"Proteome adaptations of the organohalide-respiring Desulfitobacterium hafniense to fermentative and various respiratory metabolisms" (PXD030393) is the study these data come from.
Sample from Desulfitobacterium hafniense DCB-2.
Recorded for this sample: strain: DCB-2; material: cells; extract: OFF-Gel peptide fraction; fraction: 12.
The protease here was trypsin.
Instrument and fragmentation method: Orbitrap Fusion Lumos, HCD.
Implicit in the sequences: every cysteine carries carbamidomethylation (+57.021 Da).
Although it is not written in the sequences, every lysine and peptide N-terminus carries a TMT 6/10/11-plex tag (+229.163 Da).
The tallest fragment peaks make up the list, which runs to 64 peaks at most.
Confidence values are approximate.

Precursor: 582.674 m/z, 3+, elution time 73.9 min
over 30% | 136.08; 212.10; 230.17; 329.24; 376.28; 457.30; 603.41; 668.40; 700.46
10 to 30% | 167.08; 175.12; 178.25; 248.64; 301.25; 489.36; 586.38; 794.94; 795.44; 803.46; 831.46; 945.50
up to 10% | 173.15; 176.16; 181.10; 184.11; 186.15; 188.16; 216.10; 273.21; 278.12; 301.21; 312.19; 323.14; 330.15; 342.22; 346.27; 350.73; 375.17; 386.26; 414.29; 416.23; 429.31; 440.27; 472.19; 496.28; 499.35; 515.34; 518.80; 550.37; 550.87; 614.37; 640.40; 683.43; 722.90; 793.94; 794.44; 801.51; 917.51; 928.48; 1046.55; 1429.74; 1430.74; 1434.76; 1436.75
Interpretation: VQPNYNTPNIK 0.99
PTMs: only the fixed ones; Formula: C73[13C]8H130N18[15N]2O22; Explained intensity: 74%; Backbone bonds with an ion: 9 of 10; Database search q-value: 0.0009; Observed mass: 1745.000 Da; Specificity: one end was not made by the enzyme
Ions assigned: 136.08 = immonium Y, 184.11 = int PN-CO, 212.10 = int PN, 216.10 = int NT, 230.17 = tag ion, 278.12 = int NY, 301.25 = a1, 329.24 = b1, 342.22 = y4-NH3 2+, 350.73 = y4 2+, 375.17 = int PNY, 376.28 = y1, 429.31 = a2, 440.27 = b2-NH3, 457.30 = b2, 489.36 = y2, 586.38 = y3-NH3, 603.41 = y3, 640.40 = a4, 668.40 = b4, 683.43 = y4-NH3, 700.46 = y4, 801.51 = y5, 803.46 = a5, 831.46 = b5, 917.51 = a6, 928.48 = b6-NH3, 945.50 = b6, 1046.55 = b7